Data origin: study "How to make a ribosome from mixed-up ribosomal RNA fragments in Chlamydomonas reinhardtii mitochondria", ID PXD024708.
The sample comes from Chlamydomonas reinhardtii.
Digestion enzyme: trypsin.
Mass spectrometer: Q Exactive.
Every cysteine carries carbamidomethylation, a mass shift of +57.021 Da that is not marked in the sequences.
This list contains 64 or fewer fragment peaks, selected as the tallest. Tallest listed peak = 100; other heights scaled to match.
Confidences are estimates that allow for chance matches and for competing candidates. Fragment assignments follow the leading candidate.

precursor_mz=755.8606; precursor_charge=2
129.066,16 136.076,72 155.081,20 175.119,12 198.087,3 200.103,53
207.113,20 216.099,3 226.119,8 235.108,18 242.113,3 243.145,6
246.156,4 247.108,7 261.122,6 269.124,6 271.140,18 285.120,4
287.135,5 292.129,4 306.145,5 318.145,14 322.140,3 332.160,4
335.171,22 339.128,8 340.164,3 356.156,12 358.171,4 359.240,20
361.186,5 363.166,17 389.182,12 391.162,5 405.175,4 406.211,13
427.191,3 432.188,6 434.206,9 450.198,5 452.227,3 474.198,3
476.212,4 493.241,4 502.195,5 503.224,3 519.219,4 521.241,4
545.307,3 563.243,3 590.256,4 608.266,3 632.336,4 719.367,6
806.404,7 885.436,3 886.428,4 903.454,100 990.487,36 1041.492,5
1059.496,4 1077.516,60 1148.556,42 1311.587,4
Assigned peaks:
  175.119 y1
  246.156 y2
  359.240 y3
  545.307 y5
  632.336 y6
  719.367 y7
  806.404 y8
  903.454 y9
  452.227 y9 2+
  990.487 y10
  1077.516 y11
  1148.556 y12
  129.066 b2
  200.103 b3
  363.166 b4
  434.206 b5
  521.241 b6
  608.266 b7
  885.436 y9-H2O
  886.428 y9-NH3
  503.224 b6-H2O
  590.256 b7-H2O
  335.171 a4
  406.211 a5
  493.241 a6
  207.113 internal AY-CO
  235.108 internal AY
  306.145 internal AAY
  322.140 internal YAS
  136.076 Imm-Y
Ranked matches: {"GAAYASSPSSSADLAR": "confident, 99%"}
Modified residues: none | Calculated monoisotopic mass: 1509.7059 Da | Backbone bonds with an ion: 13 of 15 | Taxon: Chlamydomonas reinhardtii | Observed mass: 1509.707 Da | Residues the ladder does not order: G1-A2, A12-D13